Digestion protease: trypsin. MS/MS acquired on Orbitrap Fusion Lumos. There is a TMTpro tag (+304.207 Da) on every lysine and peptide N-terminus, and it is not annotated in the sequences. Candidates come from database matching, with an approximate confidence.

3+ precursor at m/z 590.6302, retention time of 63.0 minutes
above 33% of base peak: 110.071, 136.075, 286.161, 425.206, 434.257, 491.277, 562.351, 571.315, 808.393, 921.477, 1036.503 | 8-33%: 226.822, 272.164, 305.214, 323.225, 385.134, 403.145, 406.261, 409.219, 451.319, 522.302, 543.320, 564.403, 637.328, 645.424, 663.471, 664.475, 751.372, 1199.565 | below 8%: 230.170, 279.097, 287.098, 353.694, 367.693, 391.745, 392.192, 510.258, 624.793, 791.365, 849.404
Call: EHYDLGNDLFSR
P(correct): 99%
PTMs: only the fixed ones
Intensity explained: 71%
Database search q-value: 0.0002
Precursor neutral mass: 1768.869 Da
Identified fragments: 409.219: y3, 522.302: y4, 637.328: y5, 751.372: y6, 808.393: y7, 921.477: y8, 1036.503: y9, 1199.565: y10, 434.257: b1, 571.315: b2, 286.161: b2++, 367.693: b3++, 849.404: b4, 425.206: b4++, 510.258: b6++, 624.793: b8++, 392.192: y3-NH3, 791.365: y7-NH3, 406.261: a1, 543.320: a2, 279.097: int YD, 287.098: int GND, 110.071: immonium H, 136.075: immonium Y, 305.214: cleaved tag